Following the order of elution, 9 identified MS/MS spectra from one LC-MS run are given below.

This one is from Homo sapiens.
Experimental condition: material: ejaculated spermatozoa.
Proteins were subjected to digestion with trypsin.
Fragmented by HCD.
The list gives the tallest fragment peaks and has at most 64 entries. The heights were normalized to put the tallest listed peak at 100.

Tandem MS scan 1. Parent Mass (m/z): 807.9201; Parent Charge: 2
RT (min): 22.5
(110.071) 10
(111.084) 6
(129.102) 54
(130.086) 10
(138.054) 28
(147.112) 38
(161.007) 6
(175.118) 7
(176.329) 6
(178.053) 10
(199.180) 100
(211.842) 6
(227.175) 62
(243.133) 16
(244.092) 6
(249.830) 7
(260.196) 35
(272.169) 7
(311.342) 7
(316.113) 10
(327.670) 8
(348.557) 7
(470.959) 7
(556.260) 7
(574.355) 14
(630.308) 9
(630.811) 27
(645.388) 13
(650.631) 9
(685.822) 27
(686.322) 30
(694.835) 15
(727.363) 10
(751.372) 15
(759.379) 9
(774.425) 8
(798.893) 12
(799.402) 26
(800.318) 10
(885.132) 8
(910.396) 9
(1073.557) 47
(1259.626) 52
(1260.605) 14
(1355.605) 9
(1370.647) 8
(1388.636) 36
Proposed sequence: ILEGEGNQEAGKELK, 0.99
From protein: Glutamine-rich protein 2 (QRICH2, Q9H0J4); Taxon: Homo sapiens; Residues whose order the peaks leave open: G4-E5, G6-Q8, G11-E13
Explained peaks: y1-H2O = 129.102 | y1-NH3 = 130.086 | y1 = 147.112 | a2 = 199.180 | b2 = 227.175 | int. LE = 243.133 | int. GEG = 244.092 | y2 = 260.196 | int. EGE = 316.113 | y5 = 574.355 | y12^2+ = 630.308 | y6 = 645.388 | y13-H2O^2+ = 685.822 | y13-NH3^2+ = 686.322 | y13^2+ = 694.835 | y14^2+ = 751.372 | y7 = 774.425 | precursor-NH3^2+ = 799.402 | y10 = 1073.557 | y12 = 1259.626 | y13-H2O = 1370.647

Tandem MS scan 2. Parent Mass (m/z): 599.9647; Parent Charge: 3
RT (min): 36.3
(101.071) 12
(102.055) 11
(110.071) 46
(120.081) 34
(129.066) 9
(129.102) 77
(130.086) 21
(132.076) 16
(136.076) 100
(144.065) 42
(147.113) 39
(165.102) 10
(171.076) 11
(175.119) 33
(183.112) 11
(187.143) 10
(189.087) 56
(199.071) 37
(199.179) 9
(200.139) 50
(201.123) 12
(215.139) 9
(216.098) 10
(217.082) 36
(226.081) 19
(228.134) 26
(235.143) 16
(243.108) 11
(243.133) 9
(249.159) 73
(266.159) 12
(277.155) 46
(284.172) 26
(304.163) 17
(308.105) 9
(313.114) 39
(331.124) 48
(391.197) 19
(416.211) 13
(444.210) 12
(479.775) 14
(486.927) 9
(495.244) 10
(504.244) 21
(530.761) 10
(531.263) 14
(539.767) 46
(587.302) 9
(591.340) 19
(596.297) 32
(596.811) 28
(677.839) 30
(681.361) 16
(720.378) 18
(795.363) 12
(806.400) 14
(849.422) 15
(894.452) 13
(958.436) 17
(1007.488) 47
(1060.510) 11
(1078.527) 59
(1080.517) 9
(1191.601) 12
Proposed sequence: DTNIYLAGTEEGHIHK, 0.99
From protein: Dynein axonemal intermediate chain 4 (DNAI4, Q5VTH9); Taxon: Homo sapiens; Residues whose order the peaks leave open: D1-T2, G8-T9, G12-I14
Explained peaks: int. AG-CO = 101.071 | immonium E = 102.055 | immonium H = 110.071 | int. AG = 129.066 | y1-H2O = 129.102 | y1-NH3 = 130.086 | immonium Y = 136.076 | y1 = 147.113 | a2 = 189.087 | b2-H2O = 199.071 | int. NI-CO = 200.139 | int. TN = 216.098 | b2 = 217.082 | int. NI = 228.134 | int. IY-CO = 249.159 | y2-H2O = 266.159 | int. IY = 277.155 | y2 = 284.172 | b3-H2O = 313.114 | b3 = 331.124 | int. NIY = 391.197 | y7-H2O^2+ = 416.211 | b4 = 444.210 | y9-H2O^2+ = 495.244 | y9^2+ = 504.244 | y10-H2O^2+ = 530.761 | y10^2+ = 539.767 | y11-H2O^2+ = 587.302 | y5 = 591.340 | y12^2+ = 677.839 | y6 = 720.378 | y7 = 849.422 | y9 = 1007.488 | y10 = 1078.527 | y11 = 1191.601

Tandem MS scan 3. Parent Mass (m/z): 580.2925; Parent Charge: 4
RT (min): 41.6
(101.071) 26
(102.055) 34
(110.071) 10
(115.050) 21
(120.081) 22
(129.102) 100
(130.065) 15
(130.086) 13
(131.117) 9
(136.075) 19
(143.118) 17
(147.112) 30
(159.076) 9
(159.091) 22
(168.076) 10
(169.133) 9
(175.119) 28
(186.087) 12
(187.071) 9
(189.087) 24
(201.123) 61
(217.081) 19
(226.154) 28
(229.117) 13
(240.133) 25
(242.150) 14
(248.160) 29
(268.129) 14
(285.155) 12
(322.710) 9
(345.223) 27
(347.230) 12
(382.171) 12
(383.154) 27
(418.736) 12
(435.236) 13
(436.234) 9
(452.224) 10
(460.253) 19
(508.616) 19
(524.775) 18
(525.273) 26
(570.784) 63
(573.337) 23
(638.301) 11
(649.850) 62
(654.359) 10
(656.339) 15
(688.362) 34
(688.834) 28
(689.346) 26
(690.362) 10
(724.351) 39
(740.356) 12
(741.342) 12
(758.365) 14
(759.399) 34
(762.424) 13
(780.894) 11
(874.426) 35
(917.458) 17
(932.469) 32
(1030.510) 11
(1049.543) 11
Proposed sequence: QKVADSELAC(cam)EQAHQYLVTK, 0.90
From protein: EF-hand calcium-binding domain-containing protein 6 (EFCAB6, Q5THR3); Taxon: Homo sapiens; Residues whose order the peaks leave open: Q1-E7, C10-L17
Explained peaks: a1 = 101.071 | immonium E = 102.055 | immonium H = 110.071 | b2-H2O^2+ = 120.081 | y1-H2O = 129.102 | y1-NH3 = 130.086 | immonium Y = 136.075 | y1 = 147.112 | b2-NH3 = 240.133 | y2 = 248.160 | y3 = 347.230 | y11^2+ = 688.834 | y12^2+ = 724.351 | b7-H2O = 740.356 | b7-NH3 = 741.342 | b7 = 758.365 | y13^2+ = 780.894

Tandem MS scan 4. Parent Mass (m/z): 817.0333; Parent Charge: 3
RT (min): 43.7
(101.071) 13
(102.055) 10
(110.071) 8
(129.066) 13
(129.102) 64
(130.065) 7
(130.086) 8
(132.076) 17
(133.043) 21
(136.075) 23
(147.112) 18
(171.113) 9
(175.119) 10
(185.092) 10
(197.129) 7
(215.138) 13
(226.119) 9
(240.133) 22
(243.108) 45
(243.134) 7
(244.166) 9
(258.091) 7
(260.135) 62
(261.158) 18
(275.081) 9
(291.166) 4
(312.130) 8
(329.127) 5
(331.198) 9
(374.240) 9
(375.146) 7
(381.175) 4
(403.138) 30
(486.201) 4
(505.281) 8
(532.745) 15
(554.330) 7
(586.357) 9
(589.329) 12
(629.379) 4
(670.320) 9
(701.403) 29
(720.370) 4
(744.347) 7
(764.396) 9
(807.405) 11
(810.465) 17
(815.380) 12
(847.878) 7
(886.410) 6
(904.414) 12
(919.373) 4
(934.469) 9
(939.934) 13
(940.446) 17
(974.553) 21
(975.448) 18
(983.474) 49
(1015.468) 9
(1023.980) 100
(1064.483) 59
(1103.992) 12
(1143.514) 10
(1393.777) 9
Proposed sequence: AGNC(cam)PAALERETDPC(cam)SMSQLNK, 0.99
From protein: Mucin-6 (MUC6, Q6W4X9); Taxon: Homo sapiens; Residues whose order the peaks leave open: A1-G2, E9-D13, P14-C15, S18-Q19
Explained peaks: a2 = 101.071 | immonium E = 102.055 | b2 = 129.066 | y1-H2O = 129.102 | y1-NH3 = 130.086 | immonium C(cam) = 133.043 | y1 = 147.112 | int. LE-CO = 215.138 | int. PAA = 240.133 | b3 = 243.108 | int. LE = 243.134 | int. C(cam)P = 258.091 | y2 = 261.158 | int. NC(cam) = 275.081 | int. C(cam)PA = 329.127 | y3 = 374.240 | a4 = 375.146 | b4 = 403.138 | y9^2+ = 532.745 | y5 = 589.329 | y6 = 720.370 | y7 = 807.405 | y14^2+ = 847.878 | y15^2+ = 904.414 | y16^2+ = 939.934 | y17^2+ = 975.448 | y18-NH3^2+ = 1015.468 | y18^2+ = 1023.980 | y9 = 1064.483 | y19^2+ = 1103.992

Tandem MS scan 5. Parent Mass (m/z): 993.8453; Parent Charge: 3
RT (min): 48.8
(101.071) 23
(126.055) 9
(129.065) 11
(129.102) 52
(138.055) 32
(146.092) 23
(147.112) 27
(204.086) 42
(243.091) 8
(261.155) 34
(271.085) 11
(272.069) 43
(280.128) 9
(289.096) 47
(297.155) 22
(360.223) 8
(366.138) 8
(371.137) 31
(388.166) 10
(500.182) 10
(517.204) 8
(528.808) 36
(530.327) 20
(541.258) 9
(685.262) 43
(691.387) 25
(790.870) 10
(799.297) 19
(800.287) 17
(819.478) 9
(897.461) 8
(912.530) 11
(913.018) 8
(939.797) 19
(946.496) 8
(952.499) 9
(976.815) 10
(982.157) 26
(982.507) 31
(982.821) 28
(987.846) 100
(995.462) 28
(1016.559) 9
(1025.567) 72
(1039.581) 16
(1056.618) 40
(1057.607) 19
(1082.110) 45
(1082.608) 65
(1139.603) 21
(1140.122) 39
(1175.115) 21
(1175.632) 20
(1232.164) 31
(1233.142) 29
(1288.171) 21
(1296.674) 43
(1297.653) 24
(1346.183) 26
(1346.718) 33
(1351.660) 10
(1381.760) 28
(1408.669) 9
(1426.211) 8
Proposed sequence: QC(cam)VENADLPEGEKKPIDQRLEGIVNK, 0.99
From protein: 26S proteasome non-ATPase regulatory subunit 1 (PSMD1, Q99460); Taxon: Homo sapiens; Residues whose order the peaks leave open: P9-E10, G11-E12, P15-D17, Q18-E21, G22-I23
Explained peaks: a1 = 101.071 | y1-H2O = 129.102 | y1 = 147.112 | y2 = 261.155 | b2-H2O = 271.085 | b2-NH3 = 272.069 | b2 = 289.096 | y3 = 360.223 | b3-NH3 = 371.137 | b3 = 388.166 | b4-NH3 = 500.182 | b4 = 517.204 | y9^2+ = 528.808 | y5 = 530.327 | int. PEGEK = 541.258 | b6-NH3 = 685.262 | y12^2+ = 691.387 | b14-H2O^2+ = 790.870 | b7-H2O = 799.297 | b7-NH3 = 800.287 | y14^2+ = 819.478 | y16^2+ = 912.530 | precursor-H2O^3+ = 987.846 | y18-H2O^2+ = 1016.559 | y18^2+ = 1025.567 | y9-NH3 = 1039.581 | y9 = 1056.618 | y19^2+ = 1082.110 | y19^2+ iso1 = 1082.608 | y20^2+ = 1139.603 | y21^2+ = 1175.115 | y22^2+ = 1232.164 | y23-NH3^2+ = 1288.171 | y23^2+ = 1296.674 | b24-NH3^2+ = 1351.660 | y12 = 1381.760 | b25-NH3^2+ = 1408.669 | y25^2+ = 1426.211

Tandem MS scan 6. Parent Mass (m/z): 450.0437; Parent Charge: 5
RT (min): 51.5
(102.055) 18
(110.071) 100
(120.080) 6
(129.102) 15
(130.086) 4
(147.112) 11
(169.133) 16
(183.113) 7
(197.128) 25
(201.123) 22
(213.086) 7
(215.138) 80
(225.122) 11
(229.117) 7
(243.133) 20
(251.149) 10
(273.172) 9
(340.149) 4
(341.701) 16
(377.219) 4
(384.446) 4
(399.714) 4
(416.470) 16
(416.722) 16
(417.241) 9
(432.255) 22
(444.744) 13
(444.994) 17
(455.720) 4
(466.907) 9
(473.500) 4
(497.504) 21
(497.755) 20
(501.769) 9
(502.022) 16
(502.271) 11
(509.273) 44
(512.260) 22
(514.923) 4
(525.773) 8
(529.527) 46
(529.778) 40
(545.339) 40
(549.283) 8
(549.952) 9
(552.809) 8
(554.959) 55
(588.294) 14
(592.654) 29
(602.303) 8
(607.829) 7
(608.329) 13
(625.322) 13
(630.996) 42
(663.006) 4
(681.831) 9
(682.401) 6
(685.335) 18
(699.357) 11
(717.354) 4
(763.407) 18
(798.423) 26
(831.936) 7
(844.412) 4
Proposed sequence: LELDLHGLREETSAHIERK, 0.99
From protein: Polyamine-modulated factor 1-binding protein 1 (PMFBP1, Q8TBY8); Taxon: Homo sapiens; Residues whose order the peaks leave open: L1-E2, G7-S13, E17-R18
Explained peaks: immonium E = 102.055 | immonium H = 110.071 | y1-H2O = 129.102 | y1-NH3 = 130.086 | y1 = 147.112 | int. LD-CO = 201.123 | a2 = 215.138 | b2-H2O = 225.122 | int. LD = 229.117 | b2 = 243.133 | int. LH = 251.149 | y4^2+ = 273.172 | y5^2+ = 341.701 | y6^2+ = 377.219 | y3 = 432.255 | y13^3+ = 509.273 | y4 = 545.339 | y14^3+ = 554.959 | y15^3+ = 592.654 | y16^3+ = 630.996 | y5 = 682.401 | y13^2+ = 763.407 | y14^2+ = 831.936

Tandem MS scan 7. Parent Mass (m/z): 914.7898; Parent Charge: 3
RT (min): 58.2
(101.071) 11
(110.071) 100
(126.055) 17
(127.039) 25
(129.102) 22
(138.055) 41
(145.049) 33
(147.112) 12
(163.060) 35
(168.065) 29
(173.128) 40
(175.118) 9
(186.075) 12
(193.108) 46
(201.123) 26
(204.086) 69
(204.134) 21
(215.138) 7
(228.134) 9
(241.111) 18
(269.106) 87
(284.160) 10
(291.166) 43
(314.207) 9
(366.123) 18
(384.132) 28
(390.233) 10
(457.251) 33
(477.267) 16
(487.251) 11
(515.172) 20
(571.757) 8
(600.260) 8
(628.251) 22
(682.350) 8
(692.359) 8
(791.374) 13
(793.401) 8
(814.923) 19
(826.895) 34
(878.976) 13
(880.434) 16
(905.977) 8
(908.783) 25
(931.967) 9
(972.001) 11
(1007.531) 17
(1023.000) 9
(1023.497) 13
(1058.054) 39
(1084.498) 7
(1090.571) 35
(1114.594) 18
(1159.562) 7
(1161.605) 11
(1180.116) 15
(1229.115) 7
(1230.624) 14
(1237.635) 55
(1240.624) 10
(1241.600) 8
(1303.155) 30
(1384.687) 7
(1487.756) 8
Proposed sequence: HMDMLTAADRLPTQAPLSTSQSVSGK, 0.99
From protein: Spermatogenesis-associated protein 31E1 (SPATA31E1, Q6ZUB1); Taxon: Homo sapiens; Residues whose order the peaks leave open: A8-D9, P12-Q14, P16-L17, S20-Q21
Explained peaks: immonium Q = 101.071 | immonium H = 110.071 | y1-H2O = 129.102 | y1 = 147.112 | int. LS-CO = 173.128 | int. LS = 201.123 | y2 = 204.134 | int. LT = 215.138 | a2 = 241.111 | b2 = 269.106 | y3 = 291.166 | b3-H2O = 366.123 | b3 = 384.132 | y4 = 390.233 | y5 = 477.267 | b4 = 515.172 | b10^2+ = 571.757 | a5 = 600.260 | b5 = 628.251 | y7 = 692.359 | b14^2+ = 791.374 | y8 = 793.401 | b15^2+ = 826.895 | y17^2+ = 878.976 | y9 = 880.434 | precursor-H2O^3+ = 908.783 | b17^2+ = 931.967 | y19^2+ = 972.001 | y20^2+ = 1007.531 | y21^2+ = 1058.054 | y11 = 1090.571 | y22^2+ = 1114.594 | y12 = 1161.605 | y23^2+ = 1180.116 | y24-NH3^2+ = 1229.115 | y24^2+ = 1237.635 | y25^2+ = 1303.155 | y15 = 1487.756

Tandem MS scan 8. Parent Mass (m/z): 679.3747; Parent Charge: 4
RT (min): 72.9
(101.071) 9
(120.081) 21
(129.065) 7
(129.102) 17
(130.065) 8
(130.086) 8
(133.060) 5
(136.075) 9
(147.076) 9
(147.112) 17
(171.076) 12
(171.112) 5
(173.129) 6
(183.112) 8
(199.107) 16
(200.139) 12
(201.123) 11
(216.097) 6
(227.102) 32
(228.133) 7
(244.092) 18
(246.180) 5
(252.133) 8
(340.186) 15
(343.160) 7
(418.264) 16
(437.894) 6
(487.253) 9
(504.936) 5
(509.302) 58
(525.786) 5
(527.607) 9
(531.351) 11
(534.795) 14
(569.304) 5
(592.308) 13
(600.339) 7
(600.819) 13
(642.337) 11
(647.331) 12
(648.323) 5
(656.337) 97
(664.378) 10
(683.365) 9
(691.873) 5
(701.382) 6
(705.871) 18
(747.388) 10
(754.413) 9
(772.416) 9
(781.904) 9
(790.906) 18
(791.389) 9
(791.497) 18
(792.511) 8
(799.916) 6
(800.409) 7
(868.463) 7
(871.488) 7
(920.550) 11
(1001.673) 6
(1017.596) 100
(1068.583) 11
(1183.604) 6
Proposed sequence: LGDKIHGFTVN(deam)QVTSVPELFLTAVK, 0.98
From protein: Presequence protease, mitochondrial (PITRM1, Q5JRX3); Taxon: Homo sapiens; Residues whose order the peaks leave open: L1-G2, D3-H6, G7-F8, T9-V10, T14-S15, L19-F20, T22-A23
Explained peaks: immonium Q = 101.071 | immonium F = 120.081 | y1-H2O = 129.102 | y1-NH3 = 130.086 | y1 = 147.112 | b2 = 171.112 | b4-NH3^2+ = 199.107 | int. QV-CO = 200.139 | y4-NH3^2+ = 201.123 | int. N(deam)Q-CO = 216.097 | int. PE = 227.102 | int. QV = 228.133 | int. N(deam)Q = 244.092 | y2 = 246.180 | int. PEL = 340.186 | int. VN(deam)Q = 343.160 | y4 = 418.264 | b12^3+ = 437.894 | int. PELF = 487.253 | y9^2+ = 509.302 | b10-H2O^2+ = 525.786 | y5 = 531.351 | b10^2+ = 534.795 | b11^2+ = 592.308 | int. PELFL = 600.339 | b12-H2O^2+ = 647.331 | b12^2+ = 656.337 | b6 = 664.378 | int. PELFLT = 701.382 | b13^2+ = 705.871 | b14-H2O^2+ = 747.388 | b15-H2O^2+ = 790.906 | b15-NH3^2+ = 791.389 | y7 = 791.497 | b15^2+ = 799.916 | b8 = 868.463 | y8 = 920.550 | y9 = 1017.596 | b10 = 1068.583 | b11 = 1183.604

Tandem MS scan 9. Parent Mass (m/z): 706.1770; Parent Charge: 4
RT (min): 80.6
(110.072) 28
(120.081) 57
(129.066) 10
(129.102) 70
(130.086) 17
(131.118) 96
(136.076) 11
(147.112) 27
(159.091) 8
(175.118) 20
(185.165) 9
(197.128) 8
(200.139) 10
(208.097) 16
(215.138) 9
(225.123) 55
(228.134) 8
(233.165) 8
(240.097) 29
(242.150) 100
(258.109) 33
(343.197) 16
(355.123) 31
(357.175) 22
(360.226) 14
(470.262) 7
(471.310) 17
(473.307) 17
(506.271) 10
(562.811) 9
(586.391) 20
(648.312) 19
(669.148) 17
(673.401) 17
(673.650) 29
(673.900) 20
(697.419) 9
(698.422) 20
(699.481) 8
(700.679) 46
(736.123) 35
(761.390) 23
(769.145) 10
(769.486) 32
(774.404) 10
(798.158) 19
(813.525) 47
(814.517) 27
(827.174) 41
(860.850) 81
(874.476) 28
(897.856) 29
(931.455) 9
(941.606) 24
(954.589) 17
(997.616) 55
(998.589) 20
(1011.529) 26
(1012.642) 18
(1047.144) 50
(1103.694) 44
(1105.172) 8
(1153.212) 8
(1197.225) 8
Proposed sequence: LQTSSVLVSGLRGLGVEIAKNIILGGVK, 0.99
From protein: Ubiquitin-like modifier-activating enzyme 1 (UBA1, P22314); Taxon: Homo sapiens; Residues whose order the peaks leave open: L1-Q2, S9-I18, G25-V27
Explained peaks: y1-H2O = 129.102 | y1-NH3 = 130.086 | y1 = 147.112 | int. AK = 200.139 | b2-NH3 = 225.123 | int. NI = 228.134 | b2 = 242.150 | b3 = 343.197 | y4 = 360.226 | y9^2+ = 471.310 | y5 = 473.307 | y6 = 586.391 | b14-H2O^2+ = 697.419 | y21^3+ = 698.422 | y7 = 699.481 | y22^3+ = 736.123 | y23^3+ = 769.145 | y24^3+ = 798.158 | y8 = 813.525 | y25^3+ = 827.174 | y26^3+ = 860.850 | y9 = 941.606 | y20^2+ = 997.616 | y10 = 1012.642 | y21^2+ = 1047.144 | y22^2+ = 1103.694 | y23^2+ = 1153.212